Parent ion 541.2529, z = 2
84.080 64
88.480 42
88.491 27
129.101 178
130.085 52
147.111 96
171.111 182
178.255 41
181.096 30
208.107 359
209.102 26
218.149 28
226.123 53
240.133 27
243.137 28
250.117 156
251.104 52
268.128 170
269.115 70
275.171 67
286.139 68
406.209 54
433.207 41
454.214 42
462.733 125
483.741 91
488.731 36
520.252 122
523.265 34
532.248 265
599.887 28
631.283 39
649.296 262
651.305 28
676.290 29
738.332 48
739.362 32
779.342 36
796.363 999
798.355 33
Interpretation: [Acetyl]-DKFENMGAK (85%)
Bonds covered: 8 of 8 | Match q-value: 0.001 | Neutral mass: 1080.491 Da
Matched peaks: 147.111 is y1; 218.149 is y2; 275.171 is y3; 406.209 is y4; 520.252 is y5; 649.296 is y6; 796.363 is y7; 462.733 is y8++; 286.139 is b2; 433.207 is b3; 676.290 is b5; 129.101 is y1-H2O; 130.085 is y1-NH3; 631.283 is y6-H2O; 779.342 is y7-NH3; 454.214 is y8-NH3++; 268.128 is b2-H2O; 269.115 is b2-NH3; 532.248 is precursor-H2O++; 84.080 is imm K-NH3

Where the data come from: Yeast (Saccharomyces cerevisiae) strains expressing HA-tagged Tom40 or a Tom40-18 variant were compared with a pdr5-deletion strain carrying the empty p426-ADH vector, four replicates each. The design likely probes proteins associated with the mitochondrial outer membrane translocase Tom40. Recorded for this sample: organism: Saccharomyces cerevisiae. The digestion used trypsin. Fragmentation used: HCD.